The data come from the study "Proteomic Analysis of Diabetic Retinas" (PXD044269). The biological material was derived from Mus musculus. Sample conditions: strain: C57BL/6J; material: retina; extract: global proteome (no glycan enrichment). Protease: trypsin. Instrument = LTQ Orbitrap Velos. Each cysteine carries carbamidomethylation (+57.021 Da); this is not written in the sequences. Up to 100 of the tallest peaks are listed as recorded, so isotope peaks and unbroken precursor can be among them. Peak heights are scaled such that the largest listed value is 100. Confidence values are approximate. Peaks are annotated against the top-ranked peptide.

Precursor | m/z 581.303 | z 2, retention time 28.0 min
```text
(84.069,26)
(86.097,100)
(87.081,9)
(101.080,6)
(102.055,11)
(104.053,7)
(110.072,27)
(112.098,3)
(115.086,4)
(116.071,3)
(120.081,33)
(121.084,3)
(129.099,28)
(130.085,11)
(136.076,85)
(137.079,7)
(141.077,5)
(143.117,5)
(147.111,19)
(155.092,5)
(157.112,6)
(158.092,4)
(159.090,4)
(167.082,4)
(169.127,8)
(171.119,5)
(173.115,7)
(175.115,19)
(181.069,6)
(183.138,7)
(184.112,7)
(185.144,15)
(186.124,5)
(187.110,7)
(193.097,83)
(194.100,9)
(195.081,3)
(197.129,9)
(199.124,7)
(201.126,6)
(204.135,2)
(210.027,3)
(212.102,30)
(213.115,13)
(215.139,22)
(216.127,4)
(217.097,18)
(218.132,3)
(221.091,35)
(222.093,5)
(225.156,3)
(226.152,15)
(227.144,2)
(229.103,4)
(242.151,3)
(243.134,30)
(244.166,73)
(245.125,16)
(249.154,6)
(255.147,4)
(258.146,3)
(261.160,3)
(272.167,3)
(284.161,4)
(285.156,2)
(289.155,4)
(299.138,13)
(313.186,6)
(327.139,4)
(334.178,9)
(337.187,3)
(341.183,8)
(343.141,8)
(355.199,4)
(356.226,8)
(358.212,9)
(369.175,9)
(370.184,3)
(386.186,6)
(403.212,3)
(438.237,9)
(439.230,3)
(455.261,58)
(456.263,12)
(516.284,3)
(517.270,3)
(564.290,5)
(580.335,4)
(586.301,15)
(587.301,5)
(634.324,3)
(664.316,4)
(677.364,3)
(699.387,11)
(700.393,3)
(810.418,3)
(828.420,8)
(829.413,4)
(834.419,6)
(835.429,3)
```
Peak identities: Imm-L/I = 86.097, Imm-Y = 136.076, a2 = 193.097, y2 = 244.166, y4 = 455.261, b2 = 221.091, int(PN) = 212.102, int(LE) = 243.134, int(LE-CO) = 215.139, y1 = 147.111, y5 = 586.301, y4 isotope = 456.263, y1-NH3 = 130.085, Imm-E = 102.055, y6 = 699.387, y4-NH3 = 438.237, b3 = 334.178, a2 isotope = 194.100, y3 = 358.212, y7 = 828.420, y3-NH3 = 341.183, int(MPN) = 343.141, Imm-M = 104.053, Imm-Y isotope = 137.079, y5 isotope = 587.301, b2 isotope = 222.093, y7-H2O = 810.418, y6 isotope = 700.393
Interpretation: GYLELMPNPK (confidence 0.99)
Calculated mass: 1160.5900 Da; Bonds covered: 8 of 9; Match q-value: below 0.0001; Precursor neutral mass: 1160.591 Da